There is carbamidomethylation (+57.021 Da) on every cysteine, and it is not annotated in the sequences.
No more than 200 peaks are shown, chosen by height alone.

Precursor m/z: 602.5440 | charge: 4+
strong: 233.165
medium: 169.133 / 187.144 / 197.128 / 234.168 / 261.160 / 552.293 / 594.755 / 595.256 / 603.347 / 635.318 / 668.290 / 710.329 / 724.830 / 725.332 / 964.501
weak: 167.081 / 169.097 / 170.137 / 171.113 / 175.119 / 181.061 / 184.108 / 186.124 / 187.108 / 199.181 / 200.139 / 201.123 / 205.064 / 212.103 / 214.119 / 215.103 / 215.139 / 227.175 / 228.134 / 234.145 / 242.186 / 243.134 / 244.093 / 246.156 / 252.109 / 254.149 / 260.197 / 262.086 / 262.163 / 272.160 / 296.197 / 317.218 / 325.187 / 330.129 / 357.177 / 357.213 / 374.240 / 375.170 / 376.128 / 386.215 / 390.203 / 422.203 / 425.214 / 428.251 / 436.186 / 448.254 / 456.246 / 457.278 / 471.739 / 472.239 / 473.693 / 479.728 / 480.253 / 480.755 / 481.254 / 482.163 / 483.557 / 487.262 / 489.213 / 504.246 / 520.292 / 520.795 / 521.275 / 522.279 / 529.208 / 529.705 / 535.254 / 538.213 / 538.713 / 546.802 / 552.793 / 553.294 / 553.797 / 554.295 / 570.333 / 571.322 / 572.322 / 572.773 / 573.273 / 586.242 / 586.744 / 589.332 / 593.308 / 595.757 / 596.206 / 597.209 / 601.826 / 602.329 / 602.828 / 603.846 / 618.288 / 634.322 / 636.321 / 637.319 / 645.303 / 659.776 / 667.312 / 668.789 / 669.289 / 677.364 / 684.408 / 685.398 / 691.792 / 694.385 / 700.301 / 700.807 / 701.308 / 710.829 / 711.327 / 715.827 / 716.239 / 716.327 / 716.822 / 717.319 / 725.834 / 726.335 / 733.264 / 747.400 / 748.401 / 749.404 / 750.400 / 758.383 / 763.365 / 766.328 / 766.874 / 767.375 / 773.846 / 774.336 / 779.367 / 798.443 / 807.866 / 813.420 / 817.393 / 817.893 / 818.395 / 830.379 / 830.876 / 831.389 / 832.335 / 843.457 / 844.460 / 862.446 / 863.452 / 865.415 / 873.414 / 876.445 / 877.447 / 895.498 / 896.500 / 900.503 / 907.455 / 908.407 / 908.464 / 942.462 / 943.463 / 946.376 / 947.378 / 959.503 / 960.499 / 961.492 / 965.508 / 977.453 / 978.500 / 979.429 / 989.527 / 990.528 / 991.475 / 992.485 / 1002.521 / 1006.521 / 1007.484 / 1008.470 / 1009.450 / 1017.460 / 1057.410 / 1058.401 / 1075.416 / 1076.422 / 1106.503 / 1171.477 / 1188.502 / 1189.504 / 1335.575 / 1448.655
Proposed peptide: IFIENVHNHNDDPNINM(ox)NLK (fairly confident)
Mass error: +3.4 ppm
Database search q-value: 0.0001
What each peak is:
233.165  a2
234.168  a2+i
242.186  y2-H2O
260.197  y2
261.160  b2
262.163  b2+i
325.187  int PNI
357.177  int IEN
357.213  y3-NH3
374.240  b3
375.170  int INM(ox)
376.128  int NM(ox)N
390.203  int FIE
448.254  y8-CH4SO^2
456.246  int IENV
457.278  y4-CH4SO
471.739  y8-NH3^2
472.239  y8-NH3^2+i
480.253  y8^2
480.755  y8^2+i
481.254  y8^2+2i
482.163  int HNDD
483.557  b12^3
489.213  int NINM(ox)
504.246  y4-NH3
521.275  y4
522.279  y4+i
571.322  y5-CH4SO
572.322  y5-CH4SO+i
618.288  y5-NH3
635.318  y5
636.321  y5+i
637.319  y5+2i
667.312  b11^2
684.408  y6-CH4SO
715.827  b12-H2O^2
724.830  b12^2
725.332  b12^2+i
725.834  b12^2+2i
726.335  b12^2+3i
748.401  y6
749.404  y6+i
798.443  y7-CH4SO
830.379  b14^2
830.876  b14^2+i
862.446  y7
863.452  y7+i
895.498  y8-CH4SO
896.500  y8-CH4SO+i
942.462  y8-NH3
943.463  y8-NH3+i
959.503  y8
960.499  y8+i
1017.460  b17^2
1448.655  b12

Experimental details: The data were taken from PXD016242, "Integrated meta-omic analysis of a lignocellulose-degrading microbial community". The sample: organism: SEM1b microbial consortium (Ruminiclostridium thermocellum, Coprothermobacter proteolyticus, Methanothermobacter thermautotrophicus and others); material: cells from culture; medium: spruce cellulose medium; time: 23 h. Cleaved with trypsin. Setup: Q Exactive, HCD.